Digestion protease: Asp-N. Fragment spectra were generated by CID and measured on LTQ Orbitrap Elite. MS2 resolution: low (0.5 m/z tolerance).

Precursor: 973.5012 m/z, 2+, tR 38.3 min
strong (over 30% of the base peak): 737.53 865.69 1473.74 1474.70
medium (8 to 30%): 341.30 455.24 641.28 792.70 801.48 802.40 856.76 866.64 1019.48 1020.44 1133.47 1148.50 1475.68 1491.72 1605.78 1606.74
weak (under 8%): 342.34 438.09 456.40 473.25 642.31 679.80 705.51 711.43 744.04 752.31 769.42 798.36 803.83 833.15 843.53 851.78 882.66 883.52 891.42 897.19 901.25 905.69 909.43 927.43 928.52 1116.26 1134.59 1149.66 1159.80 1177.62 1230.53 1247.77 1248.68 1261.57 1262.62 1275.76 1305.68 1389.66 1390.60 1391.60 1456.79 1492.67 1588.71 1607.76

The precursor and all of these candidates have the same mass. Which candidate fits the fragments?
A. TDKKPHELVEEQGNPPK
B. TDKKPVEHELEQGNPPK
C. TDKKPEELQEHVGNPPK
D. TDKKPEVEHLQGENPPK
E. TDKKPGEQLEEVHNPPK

Choose D, TDKKPEVEHLQGENPPK.

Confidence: high, 99%
Fragment assignments: y3 at 341.30; y4 or b4-18 at 455.24; b4 at 473.25; y6 at 641.28; y6+i at 642.31; y13^2 at 737.53; y7-17 at 752.31; y7 at 769.42; b7 at 798.36; y14^2 at 801.48; y15^2 at 865.69; b8-18 at 909.43; b8 at 927.43; b8+i at 928.52; y9 at 1019.48; y9+i at 1020.44; y10 at 1148.50; b10 at 1177.62; y11-17 at 1230.53; b11 at 1305.68; y13-17 at 1456.79; y13 at 1473.74; y13+i at 1474.70; b13 at 1491.72; b13+i at 1492.67; b14-17 at 1588.71; b14 at 1605.78; b14+i at 1606.74